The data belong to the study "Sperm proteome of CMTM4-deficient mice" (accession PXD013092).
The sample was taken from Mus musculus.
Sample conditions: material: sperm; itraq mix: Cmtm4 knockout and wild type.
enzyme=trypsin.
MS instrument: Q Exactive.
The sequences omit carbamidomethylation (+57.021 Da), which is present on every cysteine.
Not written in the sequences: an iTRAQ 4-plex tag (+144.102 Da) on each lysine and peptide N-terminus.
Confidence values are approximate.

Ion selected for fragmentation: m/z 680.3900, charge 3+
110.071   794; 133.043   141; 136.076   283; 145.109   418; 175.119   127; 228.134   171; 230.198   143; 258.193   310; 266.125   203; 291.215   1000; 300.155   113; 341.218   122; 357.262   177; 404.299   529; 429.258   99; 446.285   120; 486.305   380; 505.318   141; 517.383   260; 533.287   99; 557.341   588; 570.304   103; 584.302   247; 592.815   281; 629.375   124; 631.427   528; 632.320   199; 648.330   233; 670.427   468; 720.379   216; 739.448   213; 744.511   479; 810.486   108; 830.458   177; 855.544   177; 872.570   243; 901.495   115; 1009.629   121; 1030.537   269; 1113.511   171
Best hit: LVEALCAEHQINLIK
Confidence: high
Modified residues: only the fixed ones
Chemical formula: C85[13C]6H155N23[15N]2O25S
Calculated monoisotopic mass: 2038.1489 Da
Precursor mass error: -0.3 ppm
Matched intensity: 80%
Cleavages seen: 14 of 14
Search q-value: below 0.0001
Protein match: Small ribosomal subunit protein eS12 (Rps12, P63323)
Protein positions: 64-78
Protein's organism: Mus musculus
Precursor neutral mass: 2038.148 Da
Fragment annotation: 110.071 imm(H) | 133.043 imm(C(cam)) | 145.109 tag ion | 228.134 int. IN | 230.198 a1 | 258.193 b1 | 266.125 int. HQ | 291.215 y1 | 300.155 int. VEA | 341.218 int. INL | 357.262 b2 | 404.299 y2 | 486.305 b3 | 505.318 y7++ | 517.383 y3 | 557.341 b4 | 584.302 b9++ | 631.427 y4 | 648.330 b10++ | 670.427 b5 | 744.511 y5 | 830.458 b6 | 855.544 y6-NH3 | 872.570 y6 | 901.495 b7 | 1009.629 y7 | 1030.537 b8